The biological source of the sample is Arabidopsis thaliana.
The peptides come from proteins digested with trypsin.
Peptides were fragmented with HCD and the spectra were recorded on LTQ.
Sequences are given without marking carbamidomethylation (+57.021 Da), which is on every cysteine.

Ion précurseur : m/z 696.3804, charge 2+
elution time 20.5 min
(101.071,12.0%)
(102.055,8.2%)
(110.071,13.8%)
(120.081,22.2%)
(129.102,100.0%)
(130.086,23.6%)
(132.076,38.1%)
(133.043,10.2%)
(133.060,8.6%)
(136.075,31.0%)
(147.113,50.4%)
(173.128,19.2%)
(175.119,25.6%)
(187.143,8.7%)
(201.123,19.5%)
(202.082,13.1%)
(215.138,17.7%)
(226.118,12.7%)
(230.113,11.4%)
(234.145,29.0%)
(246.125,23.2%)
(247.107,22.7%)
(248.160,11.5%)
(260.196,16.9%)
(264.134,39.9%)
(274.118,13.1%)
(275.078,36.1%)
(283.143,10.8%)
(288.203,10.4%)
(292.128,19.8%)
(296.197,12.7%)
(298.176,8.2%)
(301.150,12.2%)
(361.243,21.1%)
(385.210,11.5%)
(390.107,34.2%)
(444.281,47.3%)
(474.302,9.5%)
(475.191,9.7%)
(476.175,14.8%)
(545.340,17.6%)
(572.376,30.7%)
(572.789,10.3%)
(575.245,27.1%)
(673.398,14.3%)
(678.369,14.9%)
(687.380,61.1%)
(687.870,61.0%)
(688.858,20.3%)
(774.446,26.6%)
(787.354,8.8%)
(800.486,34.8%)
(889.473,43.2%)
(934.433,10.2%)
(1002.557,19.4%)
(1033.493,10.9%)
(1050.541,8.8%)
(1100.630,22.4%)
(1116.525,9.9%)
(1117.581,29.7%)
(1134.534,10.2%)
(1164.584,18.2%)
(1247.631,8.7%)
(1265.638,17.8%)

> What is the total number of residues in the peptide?
12 residues in total.

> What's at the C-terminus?
K = lysine.

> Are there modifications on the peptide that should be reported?
No, none.

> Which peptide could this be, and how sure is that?
1. QYSNVLDKPLSK, near certain

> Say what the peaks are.
* 101.071 = a1
* 129.102 = y1-H2O
* 130.086 = y1-NH3
* 136.075 = immonium Y
* 147.113 = y1
* 234.145 = y2
* 264.134 = a2
* 274.118 = b2-H2O
* 292.128 = b2
* 298.176 = int. PLS
* 301.150 = int. SNV
* 444.281 = y4
* 475.191 = b4-H2O
* 476.175 = b4-NH3
* 572.376 = y5
* 575.245 = b5-NH3
* 687.380 = precursor-H2O^2+
* 687.870 = precursor-NH3^2+
* 800.486 = y7
* 1100.630 = y10